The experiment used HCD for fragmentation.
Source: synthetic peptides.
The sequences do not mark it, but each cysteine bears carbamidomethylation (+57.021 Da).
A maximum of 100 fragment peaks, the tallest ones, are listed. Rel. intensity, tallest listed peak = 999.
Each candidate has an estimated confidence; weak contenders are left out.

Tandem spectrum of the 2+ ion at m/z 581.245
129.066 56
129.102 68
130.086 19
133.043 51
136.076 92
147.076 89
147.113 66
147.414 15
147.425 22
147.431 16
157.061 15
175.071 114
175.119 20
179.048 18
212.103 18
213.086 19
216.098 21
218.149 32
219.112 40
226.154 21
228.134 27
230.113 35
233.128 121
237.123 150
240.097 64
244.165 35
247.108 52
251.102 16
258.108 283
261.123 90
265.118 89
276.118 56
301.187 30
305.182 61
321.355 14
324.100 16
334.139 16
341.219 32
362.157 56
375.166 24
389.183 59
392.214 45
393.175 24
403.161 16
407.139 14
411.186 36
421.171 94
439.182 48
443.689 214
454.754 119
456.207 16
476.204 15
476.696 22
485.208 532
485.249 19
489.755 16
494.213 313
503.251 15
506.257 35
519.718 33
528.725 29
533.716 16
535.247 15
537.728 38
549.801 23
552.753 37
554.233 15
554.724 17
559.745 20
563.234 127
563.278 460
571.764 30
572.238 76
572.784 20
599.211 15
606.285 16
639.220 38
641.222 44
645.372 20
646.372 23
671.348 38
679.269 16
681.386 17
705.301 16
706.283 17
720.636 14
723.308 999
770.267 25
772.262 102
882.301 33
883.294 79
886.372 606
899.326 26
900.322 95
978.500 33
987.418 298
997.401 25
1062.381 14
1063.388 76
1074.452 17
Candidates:
* SSTYCGNSSAK - confident, 99%
Bonds covered: 10 of 10
Neutral mass: 1160.475 Da
Assigned peaks: y1 at 147.113 | y2 at 218.149 | y3 at 305.182 | y4 at 392.214 | y5 at 506.257 | y6 at 563.278 | y7 at 723.308 | y7^2 at 362.157 | y8 at 886.372 | y8^2 at 443.689 | y9 at 987.418 | y9^2 at 494.213 | y10 at 1074.452 | y10^2 at 537.728 | b2 at 175.071 | b3 at 276.118 | b4 at 439.182 | b5 at 599.211 | y1-H2O at 129.102 | y1-NH3 at 130.086 | y7-H2O at 705.301 | y7-NH3 at 706.283 | y9-H2O^2 at 485.208 | y10-H2O^2 at 528.725 | b2-H2O at 157.061 | b3-H2O at 258.108 | b4-H2O at 421.171 | a2 at 147.076 | a4 at 411.186 | parent-H2O^2 at 572.238 | int TY-CO at 237.123 | int TY-H2O at 247.108 | int TY at 265.118 | int YC at 324.100 | C(cam) immonium at 133.043 | Y immonium at 136.076